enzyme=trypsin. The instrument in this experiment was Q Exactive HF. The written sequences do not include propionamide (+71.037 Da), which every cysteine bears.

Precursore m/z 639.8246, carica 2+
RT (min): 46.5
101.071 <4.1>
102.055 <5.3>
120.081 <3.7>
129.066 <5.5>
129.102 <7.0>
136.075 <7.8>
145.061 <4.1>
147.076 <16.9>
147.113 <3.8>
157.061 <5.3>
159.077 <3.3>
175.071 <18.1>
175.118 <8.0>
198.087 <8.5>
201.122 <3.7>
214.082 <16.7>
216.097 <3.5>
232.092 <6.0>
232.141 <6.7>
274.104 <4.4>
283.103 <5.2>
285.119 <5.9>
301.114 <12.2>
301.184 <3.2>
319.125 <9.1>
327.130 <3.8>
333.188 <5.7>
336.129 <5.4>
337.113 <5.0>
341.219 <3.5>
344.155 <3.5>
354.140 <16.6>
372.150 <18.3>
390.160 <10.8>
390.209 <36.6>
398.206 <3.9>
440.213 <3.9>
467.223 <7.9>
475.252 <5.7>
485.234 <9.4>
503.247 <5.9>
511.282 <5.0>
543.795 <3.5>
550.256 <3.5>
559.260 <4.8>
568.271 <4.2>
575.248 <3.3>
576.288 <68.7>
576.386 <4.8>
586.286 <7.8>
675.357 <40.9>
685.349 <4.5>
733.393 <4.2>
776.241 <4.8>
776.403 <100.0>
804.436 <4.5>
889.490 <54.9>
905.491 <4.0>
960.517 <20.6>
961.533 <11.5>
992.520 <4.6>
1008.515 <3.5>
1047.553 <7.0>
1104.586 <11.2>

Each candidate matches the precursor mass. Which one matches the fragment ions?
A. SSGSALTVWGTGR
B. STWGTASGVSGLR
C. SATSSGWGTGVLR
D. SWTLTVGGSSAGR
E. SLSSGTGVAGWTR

It is A, SSGSALTVWGTGR. How many b and y ions match? 16 for A, 1 for B, 2 for C, 3 for D and 2 for E.

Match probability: 99%
Matched peaks: 175.118 -> y1 | 232.141 -> y2 | 333.188 -> y3 | 390.209 -> y4 | 576.288 -> y5 | 675.357 -> y6 | 776.403 -> y7 | 889.490 -> y8 | 960.517 -> y9 | 1047.553 -> y10 | 1104.586 -> y11 | 175.071 -> b2 | 232.092 -> b3 | 319.125 -> b4 | 390.160 -> b5 | 503.247 -> b6 | 559.260 -> y5-NH3 | 157.061 -> b2-H2O | 214.082 -> b3-H2O | 301.114 -> b4-H2O | 372.150 -> b5-H2O | 485.234 -> b6-H2O | 586.286 -> b7-H2O | 685.349 -> b8-H2O | 147.076 -> a2 | 475.252 -> a6 | 145.061 -> internal SG | 159.077 -> internal SA | 198.087 -> internal GSA-H2O | 201.122 -> internal TV | 216.097 -> internal GSA